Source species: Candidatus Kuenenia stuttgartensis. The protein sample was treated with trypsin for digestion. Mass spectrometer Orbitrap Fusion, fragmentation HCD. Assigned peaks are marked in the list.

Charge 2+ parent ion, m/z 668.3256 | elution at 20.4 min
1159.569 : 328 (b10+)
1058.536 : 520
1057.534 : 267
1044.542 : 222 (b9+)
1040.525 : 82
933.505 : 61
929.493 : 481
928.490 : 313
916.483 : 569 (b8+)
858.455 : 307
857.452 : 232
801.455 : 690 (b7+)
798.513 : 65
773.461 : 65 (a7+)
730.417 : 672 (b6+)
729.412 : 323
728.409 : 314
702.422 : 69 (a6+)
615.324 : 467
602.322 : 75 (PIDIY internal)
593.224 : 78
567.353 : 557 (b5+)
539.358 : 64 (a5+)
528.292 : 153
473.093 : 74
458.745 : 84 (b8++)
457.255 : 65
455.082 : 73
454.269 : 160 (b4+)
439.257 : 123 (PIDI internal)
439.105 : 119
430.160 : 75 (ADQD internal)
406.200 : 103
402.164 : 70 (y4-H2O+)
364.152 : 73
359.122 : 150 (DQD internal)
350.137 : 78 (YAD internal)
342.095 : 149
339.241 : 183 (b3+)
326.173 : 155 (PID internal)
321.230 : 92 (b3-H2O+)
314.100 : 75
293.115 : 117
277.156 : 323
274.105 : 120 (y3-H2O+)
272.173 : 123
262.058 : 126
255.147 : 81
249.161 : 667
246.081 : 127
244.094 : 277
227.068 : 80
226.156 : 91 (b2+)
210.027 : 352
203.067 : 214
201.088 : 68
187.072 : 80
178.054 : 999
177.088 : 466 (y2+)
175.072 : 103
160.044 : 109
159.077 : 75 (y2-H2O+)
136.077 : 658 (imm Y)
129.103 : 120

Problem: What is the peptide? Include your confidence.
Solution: KPIDIYADQDSA
Match confidence: near certain